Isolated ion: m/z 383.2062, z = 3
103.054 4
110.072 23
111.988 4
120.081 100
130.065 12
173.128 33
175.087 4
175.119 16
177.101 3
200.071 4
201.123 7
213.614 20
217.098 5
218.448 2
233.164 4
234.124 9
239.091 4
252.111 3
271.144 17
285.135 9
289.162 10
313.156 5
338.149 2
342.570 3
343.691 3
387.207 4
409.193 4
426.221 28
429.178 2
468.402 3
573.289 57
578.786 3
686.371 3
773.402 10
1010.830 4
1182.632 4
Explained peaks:
175.12 → y(1) +R
289.16 → y(2) +N
426.22 → y(3) +H
213.61 → y(3)++
573.29 → y(4) +F
686.37 → y(5) +L
343.69 → y(5)++
773.40 → y(6) +S
387.21 → y(6)++
409.19 → y(3)-NH3
234.12 → a(2)
173.13 → LS-CO internal
201.12 → LS internal
252.11 → HN internal
285.14 → FH internal
110.07 → imm H
120.08 → imm F
Peptide matches:
* NFLSLFHNR - confident, 99%
Formula: C53H78N16O13
Calculated mass: 1146.5934 Da
Protein: MFS transporter (TPE_1091, S5ZLZ5)
Location: 225-233
Observed mass: 1146.597 Da

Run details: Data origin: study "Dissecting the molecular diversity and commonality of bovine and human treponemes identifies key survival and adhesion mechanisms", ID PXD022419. The sample: organism: Treponema pedis; material: cell pellet. The protein sample was treated with trypsin for digestion. Note that the instrument was Q Exactive.